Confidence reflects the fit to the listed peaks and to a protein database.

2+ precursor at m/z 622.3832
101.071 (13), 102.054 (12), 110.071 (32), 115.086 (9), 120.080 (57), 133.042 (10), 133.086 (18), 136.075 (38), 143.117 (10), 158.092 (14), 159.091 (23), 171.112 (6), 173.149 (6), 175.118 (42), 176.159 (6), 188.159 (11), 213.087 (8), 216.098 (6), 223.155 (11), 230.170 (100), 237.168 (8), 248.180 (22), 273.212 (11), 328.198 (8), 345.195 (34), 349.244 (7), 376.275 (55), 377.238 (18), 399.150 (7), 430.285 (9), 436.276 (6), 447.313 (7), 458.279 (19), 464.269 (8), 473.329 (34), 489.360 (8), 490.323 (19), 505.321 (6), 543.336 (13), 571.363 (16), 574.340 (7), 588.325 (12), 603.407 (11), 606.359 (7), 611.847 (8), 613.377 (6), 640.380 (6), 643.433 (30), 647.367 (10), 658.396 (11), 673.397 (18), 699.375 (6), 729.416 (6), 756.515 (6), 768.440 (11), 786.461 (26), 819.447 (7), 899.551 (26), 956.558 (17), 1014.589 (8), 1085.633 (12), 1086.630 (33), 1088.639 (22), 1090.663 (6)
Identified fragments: 175.118 y1, 673.397 y6, 345.195 b1, 458.279 b2, 571.363 b3, 658.396 b4, 786.461 b5, 956.558 b7, 158.092 y1-NH3, 328.198 y3-NH3, 640.380 b4-H2O, 768.440 b5-H2O, 430.285 a2, 613.377 precursor-H2O++, 101.071 imm(Q), 230.170 whole tag
Top candidate: (+229.16)-DILSQLGIR
Probability correct: 99%
Could also be: none
Mods: a TMT 6/10/11-plex tag on the N-terminus
Theoretical neutral mass: 1242.7499 Da
Matched intensity: 33%
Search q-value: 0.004

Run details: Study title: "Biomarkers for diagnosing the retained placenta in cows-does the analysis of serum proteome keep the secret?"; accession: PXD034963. The material is from Bos taurus. The protease here was trypsin. The experiment used Q Exactive as its mass spectrometer.